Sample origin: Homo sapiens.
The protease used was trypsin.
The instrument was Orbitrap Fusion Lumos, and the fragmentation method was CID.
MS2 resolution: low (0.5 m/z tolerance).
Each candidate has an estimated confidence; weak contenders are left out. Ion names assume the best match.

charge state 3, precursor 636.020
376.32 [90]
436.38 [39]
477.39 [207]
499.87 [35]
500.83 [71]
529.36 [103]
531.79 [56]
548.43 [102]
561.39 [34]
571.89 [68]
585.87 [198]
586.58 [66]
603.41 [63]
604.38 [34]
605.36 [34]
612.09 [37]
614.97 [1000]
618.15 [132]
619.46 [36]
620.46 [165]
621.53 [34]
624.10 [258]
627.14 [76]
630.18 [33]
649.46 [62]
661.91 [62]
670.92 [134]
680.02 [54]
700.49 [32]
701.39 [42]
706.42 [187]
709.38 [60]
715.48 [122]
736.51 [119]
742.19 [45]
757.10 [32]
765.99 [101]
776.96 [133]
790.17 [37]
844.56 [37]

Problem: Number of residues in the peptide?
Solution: Length: 14 residues.

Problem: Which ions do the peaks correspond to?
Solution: 376.32 = y1; 477.39 = y2; 500.83 = b7++; 529.36 = b8++; 548.43 = y3; 585.87 = b9++; 620.46 = b10-H2O++; 649.46 = y4; 670.92 = b11-H2O++; 680.02 = b11++; 706.42 = b12-H2O++; 709.38 = b5; 715.48 = b12++; 736.51 = y5; 765.99 = b13++

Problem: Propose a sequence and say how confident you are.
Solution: {"(+229.16)-GHDGLYQGLSTATK(+229.16)": "99%"}

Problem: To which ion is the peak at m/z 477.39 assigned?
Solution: m/z 477.39 is labelled y2, which refers to the last 2 residues (TK), charge 1+.